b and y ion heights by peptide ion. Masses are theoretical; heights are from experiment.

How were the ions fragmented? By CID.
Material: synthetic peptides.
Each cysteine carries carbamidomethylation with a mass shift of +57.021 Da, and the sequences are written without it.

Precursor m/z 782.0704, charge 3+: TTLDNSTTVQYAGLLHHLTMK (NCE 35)
* (315.176,4) "y5²⁺"
* (316.187,20) "b3"
* (379.201,24) "y3"
* (383.705,10) "y6²⁺"
* (431.214,102) "b4"
* (492.285,24) "y4"
* (496.789,15) "y8²⁺"
* (525.300,34) "y9²⁺"
* (545.257,46) "b5"
* (560.818,47) "y10²⁺"
* (629.344,53) "y5"
* (632.289,54) "b6"
* (642.350,60) "y11²⁺"
* (706.379,179) "y12²⁺"
* (733.336,44) "b7"
* (755.914,618) "y13²⁺"
* (766.403,90) "y6"
* (806.437,463) "y14²⁺"
* (834.384,12) "b8"
* (856.961,1000) "y15²⁺"
* (858.434,240) "b16²⁺"
* (879.487,49) "y7"
* (926.963,12) "b17²⁺"
* (933.452,39) "b9"
* (983.505,36) "b18²⁺"
* (992.571,10) "y8"
* (1034.029,9) "b19²⁺"
* (1049.592,32) "y9"
* (1061.511,13) "b10"
* (1120.630,24) "y10"
* (1122.078,34) "y20²⁺"
* (1224.574,6) "b11"
* (1283.693,12) "y11"
* (1295.611,1) "b12"
* (1352.633,11) "b13"
* (1411.751,9) "y12"
* (1465.717,2) "b14"
* (1510.820,3) "y13"
* (1578.801,2) "b15"

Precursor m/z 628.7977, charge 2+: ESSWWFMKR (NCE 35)
* (217.082,12) "b2"
* (303.214,115) "y2"
* (304.114,60) "b3"
* (384.205,73) "y5²⁺"
* (434.254,331) "y3"
* (477.244,274) "y6²⁺"
* (490.193,27) "b4"
* (520.760,734) "y7²⁺"
* (564.276,447) "y8²⁺"
* (581.323,893) "y4"
* (676.273,43) "b5"
* (767.402,1000) "y5"
* (823.341,37) "b6"
* (953.481,224) "y6"
* (954.381,160) "b7"
* (1040.513,145) "y7"
* (1082.476,37) "b8"
* (1127.546,5) "y8"

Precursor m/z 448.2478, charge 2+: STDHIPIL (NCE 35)
* (132.102,140) "y1"
* (189.087,45) "b2"
* (245.186,44) "y2"
* (304.114,5) "b3"
* (326.158,69) "b6²⁺"
* (342.239,161) "y3"
* (354.208,12) "y6²⁺"
* (382.701,598) "b7²⁺"
* (404.732,68) "y7²⁺"
* (441.173,30) "b4"
* (455.323,15) "y4"
* (554.257,163) "b5"
* (592.382,12) "y5"
* (651.310,73) "b6"
* (707.409,187) "y6"
* (764.394,1000) "b7"
* (808.456,5) "y7"

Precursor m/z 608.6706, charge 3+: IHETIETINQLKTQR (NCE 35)
* (175.119,3) "y1"
* (202.616,1) "y3²⁺"
* (241.124,2) "b4²⁺"
* (251.150,157) "b2"
* (266.664,2) "y4²⁺"
* (303.178,8) "y2"
* (323.206,3) "y5²⁺"
* (362.187,11) "b6²⁺"
* (380.193,62) "b3"
* (387.235,5) "y6²⁺"
* (404.225,45) "y3"
* (412.711,3) "b7²⁺"
* (444.257,26) "y7²⁺"
* (469.253,2) "b8²⁺"
* (481.241,14) "b4"
* (500.799,17) "y8²⁺"
* (526.275,4) "b9²⁺"
* (532.320,41) "y4"
* (551.322,34) "y9²⁺"
* (590.304,14) "b10²⁺"
* (594.325,31) "b5"
* (615.844,35) "y10²⁺"
* (645.404,28) "y5"
* (646.846,11) "b11²⁺"
* (672.386,66) "y11²⁺"
* (722.910,271) "y12²⁺"
* (723.367,271) "b6"
* (761.417,6) "b13²⁺"
* (773.463,20) "y6"
* (787.431,1000) "y13²⁺"
* (824.415,14) "b7"
* (825.446,11) "b14²⁺"
* (855.960,24) "y14²⁺"
* (887.506,34) "y7"
* (937.499,9) "b8"
* (1000.590,6) "y8"
* (1051.542,3) "b9"
* (1101.637,7) "y9"
* (1179.600,3) "b10"
* (1230.680,2) "y10"
* (1292.684,3) "b11"
* (1343.764,1) "y11"
* (1420.779,1) "b12"
* (1521.827,1) "b13"

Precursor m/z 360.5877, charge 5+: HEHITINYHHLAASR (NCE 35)
* (131.579,2) "y2²⁺"
* (134.058,1) "b2²⁺"
* (135.394,1) "b3³⁺"
* (167.098,12) "y3²⁺"
* (173.089,3) "b4³⁺"
* (175.119,41) "y1"
* (202.587,52) "b3²⁺"
* (202.616,52) "y4²⁺"
* (244.466,7) "b6³⁺"
* (259.130,37) "b4²⁺"
* (259.158,37) "y5²⁺"
* (262.151,94) "y2"
* (264.481,15) "y7³⁺"
* (267.109,21) "b2"
* (309.653,57) "b5²⁺"
* (318.835,34) "y8³⁺"
* (327.688,41) "y6²⁺"
* (333.188,455) "y3"
* (336.835,8) "b8³⁺"
* (356.849,1) "y9³⁺"
* (366.195,13) "b6²⁺"
* (382.521,9) "b9³⁺"
* (394.544,49) "y10³⁺"
* (396.217,109) "y7²⁺"
* (404.168,152) "b3"
* (404.225,152) "y4"
* (423.217,132) "b7²⁺"
* (428.207,1000) "b10³⁺"
* (428.227,1000) "y11³⁺"
* (465.902,425) "b11³⁺"
* (465.921,425) "y12³⁺"
* (477.749,21) "y8²⁺"
* (489.581,107) "b12³⁺"
* (504.749,9) "b8²⁺"
* (511.608,2) "y13³⁺"
* (513.260,10) "b13³⁺"
* (517.252,39) "b4"
* (517.309,39) "y5"
* (534.770,154) "y9²⁺"
* (542.271,3) "b14³⁺"
* (573.278,94) "b9²⁺"
* (591.312,33) "y10²⁺"
* (618.299,11) "b5"
* (641.807,91) "b10²⁺"
* (641.836,91) "y11²⁺"
* (654.368,10) "y6"
* (698.349,3) "b11²⁺"
* (698.378,3) "y12²⁺"
* (731.383,4) "b6"
* (733.868,1) "b12²⁺"
* (769.387,1) "b13²⁺"
* (791.427,1) "y7"
* (845.426,3) "b7"
* (954.490,1) "y8"
* (1008.490,5) "b8"
* (1145.549,1) "b9"

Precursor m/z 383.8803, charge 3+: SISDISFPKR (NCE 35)
* (175.119,4) "y1"
* (200.637,3) "y3²⁺"
* (201.123,188) "b2"
* (274.171,5) "y4²⁺"
* (288.155,10) "b3"
* (303.214,2) "y2"
* (317.687,6) "y5²⁺"
* (374.229,38) "y6²⁺"
* (400.267,2) "y3"
* (403.182,3) "b4"
* (431.743,21) "y7²⁺"
* (475.259,1000) "y8²⁺"
* (488.261,1) "b9²⁺"
* (516.266,7) "b5"
* (531.801,10) "y9²⁺"
* (547.335,5) "y4"
* (603.298,1) "b6"
* (634.367,3) "y5"

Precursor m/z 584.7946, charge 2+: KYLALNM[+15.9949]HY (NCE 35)
* (182.081,33) "y1"
* (292.166,195) "b2"
* (295.189,3) "b5²⁺"
* (319.140,326) "y2"
* (347.155,5) "y5²⁺"
* (352.211,10) "b6²⁺"
* (382.673,13) "y6²⁺"
* (405.250,281) "b3"
* (425.728,31) "b7²⁺"
* (439.215,36) "y7²⁺"
* (466.175,144) "y3"
* (476.287,295) "b4"
* (494.258,751) "b8²⁺"
* (520.747,75) "y8²⁺"
* (580.218,2) "y4"
* (589.371,83) "b5"
* (693.302,447) "y5"
* (703.414,72) "b6"
* (764.340,899) "y6"
* (850.449,204) "b7"
* (877.424,1000) "y7"
* (987.508,106) "b8"
* (1040.487,985) "y8"

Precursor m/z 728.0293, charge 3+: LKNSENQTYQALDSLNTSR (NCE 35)
* (239.124,1) "y4²⁺"
* (242.186,27) "b2"
* (262.151,42) "y2"
* (286.656,2) "b5²⁺"
* (339.182,3) "y6²⁺"
* (343.677,2) "b6²⁺"
* (356.229,9) "b3"
* (363.199,92) "y3"
* (396.696,6) "y7²⁺"
* (407.706,3) "b7²⁺"
* (443.261,9) "b4"
* (453.238,30) "y8²⁺"
* (458.230,9) "b8²⁺"
* (477.242,483) "y4"
* (488.757,39) "y9²⁺"
* (539.762,45) "b9²⁺"
* (552.786,78) "y10²⁺"
* (572.304,89) "b5"
* (590.326,250) "y5"
* (603.791,204) "b10²⁺"
* (634.318,54) "y11²⁺"
* (639.310,323) "b11²⁺"
* (677.358,398) "y6"
* (684.841,22) "y12²⁺"
* (695.852,514) "b12²⁺"
* (748.871,27) "y13²⁺"
* (753.365,404) "b13²⁺"
* (792.385,1000) "y7"
* (796.881,211) "b14²⁺"
* (805.892,41) "y14²⁺"
* (814.405,66) "b7"
* (853.423,227) "b15²⁺"
* (870.413,26) "y15²⁺"
* (905.469,422) "y8"
* (910.445,101) "b16²⁺"
* (913.929,22) "y16²⁺"
* (915.453,70) "b8"
* (960.969,93) "b17²⁺"
* (970.951,28) "y17²⁺"
* (976.506,331) "y9"
* (1004.485,58) "b18²⁺"
* (1078.516,130) "b9"
* (1104.564,130) "y10"
* (1206.575,47) "b10"
* (1267.628,13) "y11"
* (1277.612,38) "b11"
* (1368.675,5) "y12"
* (1390.696,11) "b12"
* (1505.723,3) "b13"
* (1592.755,1) "b14"

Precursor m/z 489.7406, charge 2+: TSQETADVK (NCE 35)
* (147.113,50) "y1"
* (189.087,182) "b2"
* (246.181,423) "y2"
* (267.150,12) "y5²⁺"
* (317.146,44) "b3"
* (331.671,26) "y6²⁺"
* (361.208,165) "y3"
* (395.701,1000) "y7²⁺"
* (432.245,210) "y4"
* (439.217,232) "y8²⁺"
* (446.188,297) "b4"
* (533.293,273) "y5"
* (547.236,83) "b5"
* (618.273,58) "b6"
* (662.336,518) "y6"
* (733.300,362) "b7"
* (790.394,758) "y7"
* (832.368,56) "b8"
* (877.426,35) "y8"

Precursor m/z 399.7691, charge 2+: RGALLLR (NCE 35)
* (175.119,685) "y1"
* (214.130,7) "b2"
* (256.171,4) "b5²⁺"
* (285.167,27) "b3"
* (288.203,31) "y2"
* (293.208,3) "y5²⁺"
* (312.713,7) "b6²⁺"
* (401.287,1) "y3"
* (511.335,654) "b5"
* (514.371,59) "y4"
* (585.408,88) "y5"
* (624.419,1000) "b6"
* (642.430,528) "y6"

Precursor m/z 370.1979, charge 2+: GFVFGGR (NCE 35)
* (175.119,26) "y1"
* (205.097,442) "b2"
* (232.140,21) "y2"
* (268.153,243) "y5²⁺"
* (289.162,293) "y3"
* (304.166,580) "b3"
* (436.230,1000) "y4"
* (451.234,204) "b4"
* (508.255,23) "b5"
* (535.299,791) "y5"
* (565.277,9) "b6"
* (682.367,1) "y6"

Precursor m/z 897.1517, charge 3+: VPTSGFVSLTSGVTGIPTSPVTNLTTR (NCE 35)
* (298.176,19) "b3"
* (353.198,11) "y6²⁺"
* (377.214,42) "y3"
* (442.230,39) "b5"
* (451.259,14) "y8²⁺"
* (490.298,75) "y4"
* (589.298,93) "b6"
* (604.341,15) "y5"
* (650.367,34) "y12²⁺"
* (688.366,430) "b7"
* (705.389,78) "y6"
* (729.402,159) "y14²⁺"
* (775.398,106) "b8"
* (778.936,126) "y15²⁺"
* (850.963,192) "y17²⁺"
* (888.483,642) "b9"
* (901.486,43) "y18²⁺"
* (901.510,43) "y8"
* (988.542,129) "y9"
* (989.530,97) "b10"
* (1051.079,34) "y21²⁺"
* (1076.562,17) "b11"
* (1089.590,54) "y10"
* (1133.584,71) "b12"
* (1186.643,1000) "y11"
* (1232.652,107) "b13"
* (1299.727,43) "y12"
* (1333.700,59) "b14"
* (1390.721,264) "b15"
* (1503.805,687) "b16"
* (1556.864,29) "y15"
* (1701.906,9) "b18"

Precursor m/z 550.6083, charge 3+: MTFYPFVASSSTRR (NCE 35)
* (166.114,1) "y2²⁺"
* (175.119,5) "y1"
* (233.095,81) "b2"
* (260.154,2) "y4²⁺"
* (331.220,3) "y2"
* (347.186,4) "y6²⁺"
* (380.164,11) "b3"
* (432.238,4) "y8²⁺"
* (432.268,4) "y3"
* (505.773,15) "y9²⁺"
* (519.300,7) "y4"
* (543.227,17) "b4"
* (606.332,4) "y5"
* (635.831,205) "y11²⁺"
* (640.280,5) "b5"
* (693.364,6) "y6"
* (709.365,1000) "y12²⁺"
* (759.889,446) "y13²⁺"
* (863.469,1) "y8"
* (886.417,1) "b7"
* (957.454,1) "b8"
* (1010.538,1) "y9"
* (1044.486,1) "b9"

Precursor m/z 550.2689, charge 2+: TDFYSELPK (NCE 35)
* (217.082,309) "b2"
* (244.166,170) "y2"
* (287.166,1) "y5²⁺"
* (357.250,65) "y3"
* (364.150,207) "b3"
* (368.697,1) "y6²⁺"
* (442.232,185) "y7²⁺"
* (486.292,61) "y4"
* (527.214,110) "b4"
* (573.324,485) "y5"
* (614.246,21) "b5"
* (736.388,578) "y6"
* (743.288,35) "b6"
* (856.372,144) "b7"
* (883.456,1000) "y7"
* (953.425,12) "b8"
* (998.483,28) "y8"